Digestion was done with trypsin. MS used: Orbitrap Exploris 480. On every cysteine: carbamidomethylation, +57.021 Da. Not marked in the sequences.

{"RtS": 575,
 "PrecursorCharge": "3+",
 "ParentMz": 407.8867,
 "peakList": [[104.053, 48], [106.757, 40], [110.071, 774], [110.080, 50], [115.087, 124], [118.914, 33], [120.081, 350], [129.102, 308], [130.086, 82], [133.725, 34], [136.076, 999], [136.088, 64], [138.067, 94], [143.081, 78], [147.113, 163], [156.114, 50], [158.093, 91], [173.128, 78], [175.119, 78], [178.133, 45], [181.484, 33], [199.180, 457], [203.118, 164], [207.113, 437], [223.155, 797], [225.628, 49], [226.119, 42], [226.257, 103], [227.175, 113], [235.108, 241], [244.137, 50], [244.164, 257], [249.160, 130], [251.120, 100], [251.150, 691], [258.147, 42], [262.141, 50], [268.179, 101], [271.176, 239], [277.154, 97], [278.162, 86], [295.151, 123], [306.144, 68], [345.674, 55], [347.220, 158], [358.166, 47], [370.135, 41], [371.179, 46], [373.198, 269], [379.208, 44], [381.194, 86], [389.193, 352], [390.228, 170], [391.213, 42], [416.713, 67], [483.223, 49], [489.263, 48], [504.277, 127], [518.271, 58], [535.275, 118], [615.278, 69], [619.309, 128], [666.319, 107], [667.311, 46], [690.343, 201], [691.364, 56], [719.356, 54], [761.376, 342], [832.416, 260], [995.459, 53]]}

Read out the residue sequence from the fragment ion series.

Since the precursor at m/z 407.8867 has charge 3+, its neutral mass is 1220.638 Da.

The y series goes from the C-terminus, and its starting value is water plus a proton (19.018):
y1 147.113: +128.095 = K
y2 262.141: +115.028 = D
y3 390.228: +128.087 = K
y4 504.277: +114.049 = N
y5 619.309: +115.032 = D
y6 690.343: +71.034 = A
y7 761.376: +71.033 = A
MH+ minus the last y ion: 460.27 = a gap, left open

Reading the b ions from the N-terminus, with a proton (1.007) as the start:
b2 227.175: +226.168 = a mass that would fit L/I + L/I
b(n) 832.416: +605.241 = a gap, left open
Mass difference, last b ion to MH+ minus H2O: 371.22 = a gap, left open

b 227.175 plus y 761.376 differs from the neutral mass plus two protons by 234.10 = a gap consistent with A + Y, or F + S, or H + P

Putting the steps together: (226.168 Da)(234.10 Da)AADNKDK. This is not a full sequence.

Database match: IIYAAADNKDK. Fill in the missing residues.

II weighs 226.168, for the gap of 226.168.
YA weighs 234.100, for the gap of 234.10.
Its calculated mass is 1220.640 Da, and the precursor gives 1220.638.

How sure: confident
Peak annotations: y1-H2O = 129.10 | y1-NH3 = 130.09 | imm Y = 136.08 | y1 = 147.11 | a2 = 199.18 | b2 = 227.18 | y2 = 262.14 | int. YAA = 306.14 | y6^2 = 345.67 | y7^2 = 381.19 | y3 = 390.23 | y8^2 = 416.71 | y4 = 504.28 | y5 = 619.31 | y6 = 690.34 | y7 = 761.38 | b8 = 832.42